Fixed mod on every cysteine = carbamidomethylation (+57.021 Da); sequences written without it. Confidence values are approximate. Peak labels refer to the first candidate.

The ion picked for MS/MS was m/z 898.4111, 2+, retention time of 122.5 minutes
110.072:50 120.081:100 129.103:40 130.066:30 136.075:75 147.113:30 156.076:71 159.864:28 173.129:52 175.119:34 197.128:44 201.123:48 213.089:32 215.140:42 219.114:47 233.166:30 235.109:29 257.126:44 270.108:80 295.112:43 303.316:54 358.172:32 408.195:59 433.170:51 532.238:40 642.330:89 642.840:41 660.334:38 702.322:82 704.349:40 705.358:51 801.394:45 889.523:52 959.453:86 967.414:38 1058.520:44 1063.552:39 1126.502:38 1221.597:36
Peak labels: y1 +H 156.076; y2 +T 257.126; y3 +T 358.172; y6 +TGW 702.322; y7 +V 801.394; y9 +SA 959.453; y10 +V 1058.520; y11 +Y 1221.597; b2 +AF 219.114; internal PGD 270.108; internal PGDY 433.170; internal PGDYV 532.238; imm H 110.072; imm F 120.081; imm Y 136.075
Rank 1: AFSPGDYVSAVTGWTTH, probability 0.90
Precursor error: -7.6 ppm; Intensity explained: 46%; Measured neutral mass: 1794.808 Da; Order not shown by the fragments: A1-F2, S3-D6, S9-A10, T12-W14

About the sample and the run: Proteolysis: trypsin. The experiment used HCD for fragmentation.